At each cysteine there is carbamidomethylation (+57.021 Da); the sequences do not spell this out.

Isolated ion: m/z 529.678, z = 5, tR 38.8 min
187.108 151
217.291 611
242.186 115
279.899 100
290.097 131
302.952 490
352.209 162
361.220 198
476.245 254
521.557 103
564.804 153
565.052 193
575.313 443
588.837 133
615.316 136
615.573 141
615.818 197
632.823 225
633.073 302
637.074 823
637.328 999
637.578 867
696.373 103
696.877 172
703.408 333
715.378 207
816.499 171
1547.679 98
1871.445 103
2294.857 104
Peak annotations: 361.220: y3 | 476.245: y4 | 575.313: y5 | 703.408: y6 | 352.209: y6++ | 816.499: y7 | 588.837: y11++ | 696.373: y13++ | 187.108: b2 | 290.097: int SSD | 696.877: y13++ 13C
Peptide candidates:
1. VSSDLKEKNHDSQSSSVLKVDSVR (confidence 90%)
PTMs: none; Chemical formula: C109H186N34O42; Calculated monoisotopic mass: 2643.3464 Da; Share of listed intensity explained: 27%; Cleavages seen: 8 of 23; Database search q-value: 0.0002; Protein match: DBF4-type zinc finger-containing protein 2 (ZDBF2, Q9HCK1); Protein positions: 1776-1799

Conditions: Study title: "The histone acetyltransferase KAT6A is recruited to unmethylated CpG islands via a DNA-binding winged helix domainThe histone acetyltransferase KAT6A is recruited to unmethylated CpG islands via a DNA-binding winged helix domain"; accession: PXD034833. The material is from Homo sapiens. Recorded for this sample: strain: HEK293; material: cells; extract: FLAG immunoprecipitation. Protein cleavage by trypsin. Which instrument and fragmentation? Q Exactive HF and HCD.